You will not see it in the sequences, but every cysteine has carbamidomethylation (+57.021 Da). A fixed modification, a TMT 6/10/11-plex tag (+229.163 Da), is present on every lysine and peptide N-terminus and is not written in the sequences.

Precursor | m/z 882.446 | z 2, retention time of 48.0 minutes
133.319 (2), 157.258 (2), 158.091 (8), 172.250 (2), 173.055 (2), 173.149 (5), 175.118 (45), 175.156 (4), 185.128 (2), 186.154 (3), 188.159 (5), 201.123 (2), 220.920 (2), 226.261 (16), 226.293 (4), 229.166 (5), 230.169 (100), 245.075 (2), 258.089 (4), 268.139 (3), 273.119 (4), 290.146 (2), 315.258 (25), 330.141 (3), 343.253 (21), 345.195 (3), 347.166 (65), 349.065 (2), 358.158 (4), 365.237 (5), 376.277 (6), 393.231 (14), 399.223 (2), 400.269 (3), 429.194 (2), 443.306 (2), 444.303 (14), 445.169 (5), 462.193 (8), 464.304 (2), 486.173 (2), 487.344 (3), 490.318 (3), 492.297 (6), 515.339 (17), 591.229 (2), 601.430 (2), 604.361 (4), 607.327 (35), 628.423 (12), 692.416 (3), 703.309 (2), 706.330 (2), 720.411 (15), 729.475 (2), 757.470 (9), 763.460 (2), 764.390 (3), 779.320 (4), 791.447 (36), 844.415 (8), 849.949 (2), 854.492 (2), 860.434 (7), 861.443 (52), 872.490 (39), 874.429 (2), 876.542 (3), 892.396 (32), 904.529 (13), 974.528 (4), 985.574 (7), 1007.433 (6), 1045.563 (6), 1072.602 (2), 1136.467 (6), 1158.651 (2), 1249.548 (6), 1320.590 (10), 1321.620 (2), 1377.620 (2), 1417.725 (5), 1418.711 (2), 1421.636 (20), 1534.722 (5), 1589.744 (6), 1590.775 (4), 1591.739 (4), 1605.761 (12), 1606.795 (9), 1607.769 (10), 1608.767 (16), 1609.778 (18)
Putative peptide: ITALEDISTEDGDR (prob. 99%)
Mods: only the fixed ones
Calculated mass: 1762.8788 Da
Intensity explained: 55%
Bonds covered: 13 of 13
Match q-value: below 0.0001
From protein: Centromere/kinetochore protein zw10 homolog (ZW10, O43264)
Position in protein: 668-681
Measured neutral mass: 1762.877 Da
Order not shown by the fragments: none
Assignments:
158.091 → y1-NH3
173.055 → int(DG)
175.118 → y1
185.128 → int(AL)
201.123 → int(IS)
230.169 → tag ion
245.075 → int(ED)
273.119 → y2-NH3
290.146 → y2
315.258 → a1
330.141 → y3-NH3
343.253 → b1
347.166 → y3
358.158 → int(LED)
429.194 → int(ALED)
444.303 → b2
445.169 → y4-NH3
462.193 → y4
487.344 → a3
515.339 → b3
591.229 → y5
628.423 → b4
757.470 → b5
779.320 → y7
854.492 → b6-H2O
872.490 → b6
892.396 → y8
985.574 → b7
1007.433 → y9
1072.602 → b8
1136.467 → y10
1249.548 → y11
1320.590 → y12
1417.725 → b11
1421.636 → y13

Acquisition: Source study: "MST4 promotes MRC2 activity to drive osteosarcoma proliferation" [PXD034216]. The sample is from Homo sapiens. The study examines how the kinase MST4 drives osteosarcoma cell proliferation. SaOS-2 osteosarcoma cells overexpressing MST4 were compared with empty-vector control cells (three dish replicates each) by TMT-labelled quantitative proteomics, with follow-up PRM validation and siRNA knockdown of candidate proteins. Sample conditions: strain: SaOS-2; material: osteosarcoma cells; tmt mix: MST4 overexpression and empty vector control, three replicates each. Proteins were subjected to digestion with trypsin. Recorded with HCD fragmentation (instrument: Orbitrap Fusion).